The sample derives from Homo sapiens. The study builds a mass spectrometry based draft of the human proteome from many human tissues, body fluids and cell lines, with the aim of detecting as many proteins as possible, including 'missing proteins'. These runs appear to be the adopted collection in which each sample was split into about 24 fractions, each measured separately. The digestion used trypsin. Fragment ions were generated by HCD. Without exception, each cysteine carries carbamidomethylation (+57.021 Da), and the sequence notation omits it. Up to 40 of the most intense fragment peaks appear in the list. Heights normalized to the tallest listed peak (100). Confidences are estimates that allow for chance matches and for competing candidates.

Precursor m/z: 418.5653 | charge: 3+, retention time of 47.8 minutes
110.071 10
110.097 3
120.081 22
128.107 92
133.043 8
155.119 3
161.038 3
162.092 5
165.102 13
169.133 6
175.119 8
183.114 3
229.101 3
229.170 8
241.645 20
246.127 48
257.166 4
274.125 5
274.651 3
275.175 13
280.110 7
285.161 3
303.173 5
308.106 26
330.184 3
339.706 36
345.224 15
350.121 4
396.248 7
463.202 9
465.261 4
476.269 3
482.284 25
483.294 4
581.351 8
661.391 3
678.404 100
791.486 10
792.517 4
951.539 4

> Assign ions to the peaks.
y1 +R 175.12, y3 +GI 345.22, y4 +H 482.28, y4++ 241.65, y5 +V 581.35, y6 +P 678.40, y6++ 339.71, y7 +I 791.49, y7++ 396.25, b2 +(ac)-LF 303.17, b3 +C 463.20, y4-NH3 465.26, b2-H2O 285.16, a1 128.11, a2 275.18, FC-CO internal 280.11, FC internal 308.11, imm H 110.07, imm F 120.08, imm C(cam) 133.04

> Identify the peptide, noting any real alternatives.
#1 (ac)-LFCIPVHGIR, 0.99